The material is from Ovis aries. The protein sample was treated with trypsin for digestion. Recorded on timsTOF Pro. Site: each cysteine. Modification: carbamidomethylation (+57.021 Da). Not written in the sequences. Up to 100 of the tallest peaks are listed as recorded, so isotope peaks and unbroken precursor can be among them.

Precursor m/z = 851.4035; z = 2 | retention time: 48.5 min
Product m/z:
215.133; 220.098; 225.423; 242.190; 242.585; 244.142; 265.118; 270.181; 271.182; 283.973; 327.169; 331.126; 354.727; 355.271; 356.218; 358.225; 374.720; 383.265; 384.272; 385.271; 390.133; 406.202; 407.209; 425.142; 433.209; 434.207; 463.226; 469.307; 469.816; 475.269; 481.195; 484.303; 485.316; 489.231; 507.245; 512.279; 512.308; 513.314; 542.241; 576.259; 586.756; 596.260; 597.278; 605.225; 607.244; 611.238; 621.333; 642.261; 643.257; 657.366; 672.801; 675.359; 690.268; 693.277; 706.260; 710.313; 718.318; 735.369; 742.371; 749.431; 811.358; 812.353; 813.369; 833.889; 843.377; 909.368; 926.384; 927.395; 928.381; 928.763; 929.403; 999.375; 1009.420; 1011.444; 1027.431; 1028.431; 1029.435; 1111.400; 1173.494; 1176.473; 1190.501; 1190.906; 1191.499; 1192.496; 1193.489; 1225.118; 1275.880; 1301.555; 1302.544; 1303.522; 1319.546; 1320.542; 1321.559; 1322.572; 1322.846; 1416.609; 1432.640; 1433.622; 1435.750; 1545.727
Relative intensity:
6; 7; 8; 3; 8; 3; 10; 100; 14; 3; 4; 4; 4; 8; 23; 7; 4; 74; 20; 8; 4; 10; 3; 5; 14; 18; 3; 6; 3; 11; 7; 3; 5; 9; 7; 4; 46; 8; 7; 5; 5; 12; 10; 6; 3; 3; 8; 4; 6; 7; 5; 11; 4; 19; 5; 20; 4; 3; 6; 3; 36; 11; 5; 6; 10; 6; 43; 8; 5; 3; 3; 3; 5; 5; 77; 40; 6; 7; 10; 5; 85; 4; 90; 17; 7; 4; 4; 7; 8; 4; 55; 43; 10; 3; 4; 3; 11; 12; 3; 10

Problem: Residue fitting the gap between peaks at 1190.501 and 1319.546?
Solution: The gap amounts to 129.045; the matching residue is glutamate (E) at residue mass 129.043.

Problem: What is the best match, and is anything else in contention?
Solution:
1. [Carbamyl]-LLLEYTDTNYEER	90%

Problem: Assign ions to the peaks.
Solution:
- y3, 433.209
- y4, 596.260
- y5, 710.313
- y6, 811.358
- y7, 926.384
- y8, 1027.431
- y9, 1190.501
- y10, 1319.546
- y11, 1432.640
- y12, 1545.727
- b2, 270.181
- b3, 383.265
- b4, 512.308
- b5, 675.359
- y5-NH3, 693.277
- y7-NH3, 909.368
- y8-H2O, 1009.420
- y9-H2O²⁺, 586.756
- b5-H2O, 657.366
- a2, 242.190
- a3, 355.271
- int(YT), 265.118
- int(DTN), 331.126
- int(LLE), 356.218
- int(YTDT), 481.195
- int(LEYT), 507.245
- b2 M+1, 271.182
- b3 M+1, 384.272
- b4 M+1, 513.314
- y7 M+1, 927.395
- y8 M+1, 1028.431
- y8 M+2, 1029.435
- y9 M+1, 1191.499
- y9 M+2, 1192.496
- y9 M+3, 1193.489
- y10 M+1, 1320.542